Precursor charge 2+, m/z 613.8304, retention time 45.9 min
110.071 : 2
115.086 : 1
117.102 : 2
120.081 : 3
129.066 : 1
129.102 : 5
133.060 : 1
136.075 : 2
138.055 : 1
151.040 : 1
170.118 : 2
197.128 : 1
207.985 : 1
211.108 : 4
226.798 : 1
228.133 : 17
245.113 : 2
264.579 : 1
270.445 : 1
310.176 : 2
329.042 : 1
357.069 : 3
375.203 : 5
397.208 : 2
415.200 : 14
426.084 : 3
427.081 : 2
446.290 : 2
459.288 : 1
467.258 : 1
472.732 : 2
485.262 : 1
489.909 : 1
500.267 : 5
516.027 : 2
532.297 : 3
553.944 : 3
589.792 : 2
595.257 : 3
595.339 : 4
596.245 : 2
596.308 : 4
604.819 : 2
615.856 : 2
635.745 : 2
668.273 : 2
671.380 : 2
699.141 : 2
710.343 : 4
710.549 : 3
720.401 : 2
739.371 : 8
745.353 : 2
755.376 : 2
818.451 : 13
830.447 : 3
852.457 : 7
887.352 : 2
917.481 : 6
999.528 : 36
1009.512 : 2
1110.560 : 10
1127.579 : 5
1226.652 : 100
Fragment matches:
120.081 F immonium
136.075 Y immonium
211.108 b(2)-NH3
228.133 b(2)
310.176 y(2)
375.203 b(3)
397.208 y(3)
500.267 y(8)(2+)
604.819 prec-H2O(2+)
739.371 y(6)
830.447 b(7)
852.457 y(7)
917.481 b(8)
999.528 y(8)
1110.560 y(9)-NH3
1127.579 y(9)
1226.652 prec
Best hit: VQFIGRESKY
Confidence in the match: 0.99
Elemental formula: C56H87N15O16
Monoisotopic mass: 1225.6455 Da
Error: +0.6 ppm
Explained intensity: 65%
Bond coverage: 6 of 9
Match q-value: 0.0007
Species: Homo sapiens
Precursor neutral mass: 1225.646 Da

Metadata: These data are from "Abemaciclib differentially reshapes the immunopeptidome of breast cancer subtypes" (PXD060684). Species sampled: Homo sapiens. Sample conditions: strain: CAMA-1; material: cell line; health: breast adenocarcinoma (HR+); treatment: abemaciclib. There was no protease digestion in this experiment. Spectra were acquired on LTQ FT.